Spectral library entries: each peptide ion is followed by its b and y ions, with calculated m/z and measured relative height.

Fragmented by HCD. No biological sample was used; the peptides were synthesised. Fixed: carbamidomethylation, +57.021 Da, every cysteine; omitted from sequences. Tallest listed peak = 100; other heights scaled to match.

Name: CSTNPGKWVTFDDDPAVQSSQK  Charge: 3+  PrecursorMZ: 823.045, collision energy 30
m/z: 147.113 | I: 8 (y1)
m/z: 248.070 | I: 23 (b2)
m/z: 349.118 | I: 9 (b3)
m/z: 422.730 | I: 34 (y8 2+)
m/z: 449.235 | I: 27 (y4)
m/z: 463.161 | I: 8 (b4)
m/z: 466.208 | I: 6 (b8 2+)
m/z: 577.294 | I: 34 (y5)
m/z: 676.362 | I: 29 (y6)
m/z: 745.330 | I: 6 (b7)
m/z: 747.400 | I: 19 (y7)
m/z: 844.452 | I: 100 (y8)
m/z: 931.409 | I: 8 (b8)
m/z: 959.479 | I: 22 (y9)
m/z: 1002.987 | I: 9 (y18 2+)
m/z: 1030.477 | I: 21 (b9)
m/z: 1074.506 | I: 14 (y10)
m/z: 1189.533 | I: 29 (y11)
m/z: 1336.602 | I: 19 (y12)
m/z: 1437.649 | I: 21 (y13)

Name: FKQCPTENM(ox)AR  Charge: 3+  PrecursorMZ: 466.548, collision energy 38
m/z: 175.119 | I: 98 (y1)
m/z: 246.156 | I: 51 (y2)
m/z: 276.171 | I: 51 (b2)
m/z: 393.191 | I: 39 (y3)
m/z: 404.229 | I: 43 (b3)
m/z: 417.692 | I: 14 (y7 2+)
m/z: 507.234 | I: 100 (y4)
m/z: 564.260 | I: 29 (b4)
m/z: 636.277 | I: 75 (y5)
m/z: 737.325 | I: 45 (y6)
m/z: 834.377 | I: 18 (y7)

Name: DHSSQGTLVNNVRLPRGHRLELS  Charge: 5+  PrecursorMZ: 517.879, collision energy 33
m/z: 106.050 | I: 33 (y1)
m/z: 110.071 | I: 10 (imm. H)
m/z: 219.134 | I: 4 (y2)
m/z: 253.093 | I: 50 (b2)
m/z: 278.112 | I: 2 (b5 2+)
m/z: 306.622 | I: 2 (b6 2+)
m/z: 340.125 | I: 13 (b3)
m/z: 357.146 | I: 2 (b7 2+)
m/z: 427.157 | I: 6 (b4)
m/z: 516.302 | I: 3 (y13 3+)
m/z: 532.802 | I: 2 (y9 2+)
m/z: 554.317 | I: 31 (y14 3+)
m/z: 555.216 | I: 3 (b5)
m/z: 587.339 | I: 100 (y15 3+)
m/z: 589.344 | I: 2 (y10 2+)
m/z: 612.237 | I: 6 (b6)
m/z: 625.034 | I: 75 (y16 3+)
m/z: 658.717 | I: 16 (y17 3+)
m/z: 677.724 | I: 32 (y18 3+)
m/z: 713.285 | I: 2 (b7)

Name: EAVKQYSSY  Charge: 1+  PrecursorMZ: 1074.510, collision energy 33
m/z: 182.081 | I: 5 (y1)
m/z: 201.087 | I: 53 (b2)
m/z: 269.113 | I: 12 (y2)
m/z: 300.155 | I: 34 (b3)
m/z: 356.145 | I: 5 (y3)
m/z: 428.250 | I: 23 (b4)
m/z: 519.209 | I: 4 (y4)
m/z: 556.309 | I: 100 (b5)
m/z: 647.267 | I: 12 (y5)
m/z: 719.372 | I: 53 (b6)
m/z: 775.362 | I: 64 (y6)
m/z: 806.404 | I: 17 (b7)
m/z: 874.430 | I: 14 (y7)
m/z: 893.436 | I: 13 (b8)

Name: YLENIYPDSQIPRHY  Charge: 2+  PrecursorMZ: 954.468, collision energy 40
m/z: 182.081 | I: 2 (y1)
m/z: 277.155 | I: 86 (b2)
m/z: 319.140 | I: 57 (y2)
m/z: 406.197 | I: 30 (b3)
m/z: 520.240 | I: 23 (b4)
m/z: 556.778 | I: 3 (y9 2+)
m/z: 572.294 | I: 77 (y4)
m/z: 633.324 | I: 10 (b5)
m/z: 685.378 | I: 12 (y5)
m/z: 813.437 | I: 7 (y6)
m/z: 900.469 | I: 100 (y7)
m/z: 1015.496 | I: 12 (y8)
m/z: 1095.499 | I: 8 (b9)
m/z: 1112.548 | I: 98 (y9)
m/z: 1275.612 | I: 44 (y10)
m/z: 1388.696 | I: 9 (y11)
m/z: 1502.739 | I: 6 (y12)
m/z: 1631.781 | I: 3 (y13)

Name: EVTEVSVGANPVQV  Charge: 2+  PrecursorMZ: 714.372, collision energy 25
m/z: 118.086 | I: 13 (y1)
m/z: 229.118 | I: 78 (b2)
m/z: 246.145 | I: 100 (y2)
m/z: 330.166 | I: 19 (b3)
m/z: 442.266 | I: 84 (y4)
m/z: 459.209 | I: 46 (b4)
m/z: 556.309 | I: 22 (y5)
m/z: 558.277 | I: 50 (b5)
m/z: 645.309 | I: 17 (b6)
m/z: 684.367 | I: 34 (y7)
m/z: 744.377 | I: 16 (b7)
m/z: 783.436 | I: 13 (y8)
m/z: 801.399 | I: 13 (b8)
m/z: 870.468 | I: 41 (y9)
m/z: 872.436 | I: 21 (b9)
m/z: 986.479 | I: 54 (b10)

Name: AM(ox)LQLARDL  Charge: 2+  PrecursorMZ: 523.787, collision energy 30
m/z: 219.080 | I: 58 (b2)
m/z: 247.129 | I: 2 (y2)
m/z: 332.164 | I: 16 (b3)
m/z: 358.208 | I: 2 (y6 2+)
m/z: 403.230 | I: 10 (y3)
m/z: 414.751 | I: 3 (y7 2+)
m/z: 458.239 | I: 3 (b8 2+)
m/z: 460.222 | I: 6 (b4)
m/z: 474.267 | I: 32 (y4)
m/z: 488.268 | I: 5 (y8 2+)
m/z: 573.307 | I: 3 (b5)
m/z: 587.351 | I: 48 (y5)
m/z: 715.410 | I: 54 (y6)
m/z: 800.445 | I: 2 (b7)
m/z: 828.494 | I: 100 (y7)
m/z: 915.472 | I: 2 (b8)

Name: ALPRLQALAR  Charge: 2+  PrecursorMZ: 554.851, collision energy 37
m/z: 175.119 | I: 100 (y1)
m/z: 185.128 | I: 28 (b2)
m/z: 246.156 | I: 11 (y2)
m/z: 340.216 | I: 5 (b6 2+)
m/z: 359.240 | I: 7 (y3)
m/z: 375.735 | I: 6 (b7 2+)
m/z: 414.264 | I: 2 (y7 2+)
m/z: 430.277 | I: 15 (y4)
m/z: 432.277 | I: 1 (b8 2+)
m/z: 438.282 | I: 12 (b4)
m/z: 462.791 | I: 73 (y8 2+)
m/z: 519.333 | I: 9 (y9 2+)
m/z: 551.366 | I: 4 (b5)
m/z: 558.336 | I: 25 (y5)
m/z: 671.420 | I: 56 (y6)
m/z: 679.425 | I: 21 (b6)
m/z: 750.462 | I: 47 (b7)
m/z: 863.546 | I: 31 (b8)
m/z: 924.574 | I: 5 (y8)
m/z: 934.583 | I: 33 (b9)

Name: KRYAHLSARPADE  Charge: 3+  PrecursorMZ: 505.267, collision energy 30
m/z: 148.060 | I: 14 (y1)
m/z: 263.087 | I: 4 (y2)
m/z: 328.685 | I: 100 (b5 2+)
m/z: 385.227 | I: 68 (b6 2+)
m/z: 428.743 | I: 11 (b7 2+)
m/z: 429.719 | I: 4 (y8 2+)
m/z: 431.177 | I: 7 (y4)
m/z: 498.249 | I: 7 (y9 2+)
m/z: 542.312 | I: 7 (b9 2+)
m/z: 587.278 | I: 4 (y5)
m/z: 626.357 | I: 4 (b11 2+)
m/z: 656.363 | I: 29 (b5)
m/z: 658.315 | I: 18 (y6)
m/z: 683.871 | I: 18 (b12 2+)
m/z: 745.348 | I: 96 (y7)
m/z: 858.432 | I: 32 (y8)

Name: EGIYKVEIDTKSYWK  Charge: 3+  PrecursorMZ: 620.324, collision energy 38
m/z: 147.113 | I: 100 (y1)
m/z: 187.071 | I: 34 (b2)
m/z: 300.155 | I: 22 (b3)
m/z: 333.192 | I: 56 (y2)
m/z: 356.195 | I: 8 (y5 2+)
m/z: 406.719 | I: 26 (y6 2+)
m/z: 463.219 | I: 4 (b4)
m/z: 464.232 | I: 7 (y7 2+)
m/z: 496.255 | I: 22 (y3)
m/z: 520.774 | I: 8 (y8 2+)
m/z: 583.287 | I: 79 (y4)
m/z: 634.830 | I: 8 (y10 2+)
m/z: 690.382 | I: 16 (b6)
m/z: 698.877 | I: 8 (y11 2+)
m/z: 711.382 | I: 22 (y5)
m/z: 780.409 | I: 6 (y12 2+)
m/z: 812.430 | I: 22 (y6)
m/z: 819.425 | I: 10 (b7)
m/z: 865.462 | I: 5 (y14 2+)
m/z: 927.457 | I: 26 (y7)
m/z: 1040.541 | I: 12 (y8)
m/z: 1047.536 | I: 6 (b9)
m/z: 1169.584 | I: 16 (y9)
m/z: 1268.652 | I: 14 (y10)

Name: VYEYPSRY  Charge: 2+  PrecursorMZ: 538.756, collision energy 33
m/z: 182.081 | I: 4 (y1)
m/z: 261.637 | I: 6 (y4 2+)
m/z: 263.139 | I: 38 (b2)
m/z: 338.182 | I: 2 (y2)
m/z: 343.169 | I: 3 (y5 2+)
m/z: 392.182 | I: 13 (b3)
m/z: 425.214 | I: 4 (y3)
m/z: 522.267 | I: 85 (y4)
m/z: 685.330 | I: 72 (y5)
m/z: 814.373 | I: 100 (y6)
m/z: 977.436 | I: 25 (y7)

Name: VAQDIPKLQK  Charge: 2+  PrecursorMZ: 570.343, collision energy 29
m/z: 147.113 | I: 36 (y1)
m/z: 171.113 | I: 24 (b2)
m/z: 275.171 | I: 7 (y2)
m/z: 299.171 | I: 11 (b3)
m/z: 363.747 | I: 5 (y6 2+)
m/z: 388.255 | I: 11 (y3)
m/z: 414.198 | I: 29 (b4)
m/z: 485.290 | I: 47 (y8 2+)
m/z: 520.809 | I: 63 (y9 2+)
m/z: 527.282 | I: 14 (b5)
m/z: 613.403 | I: 100 (y5)
m/z: 726.487 | I: 28 (y6)
m/z: 841.514 | I: 55 (y7)
m/z: 865.514 | I: 5 (b8)
m/z: 969.573 | I: 26 (y8)
m/z: 1040.610 | I: 13 (y9)

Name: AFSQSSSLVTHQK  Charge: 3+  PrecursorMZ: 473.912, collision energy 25
m/z: 147.113 | I: 1 (y1)
m/z: 219.113 | I: 18 (b2)
m/z: 257.143 | I: 1 (y4 2+)
m/z: 275.171 | I: 3 (y2)
m/z: 306.145 | I: 2 (b3)
m/z: 306.677 | I: 2 (y5 2+)
m/z: 363.219 | I: 1 (y6 2+)
m/z: 406.735 | I: 2 (y7 2+)
m/z: 412.230 | I: 3 (y3)
m/z: 493.767 | I: 12 (y9 2+)
m/z: 513.278 | I: 12 (y4)
m/z: 557.796 | I: 7 (y10 2+)
m/z: 601.312 | I: 100 (y11 2+)
m/z: 612.346 | I: 9 (y5)
m/z: 674.846 | I: 9 (y12 2+)
m/z: 725.430 | I: 3 (y6)
m/z: 812.462 | I: 3 (y7)
m/z: 899.495 | I: 4 (y8)
m/z: 986.527 | I: 11 (y9)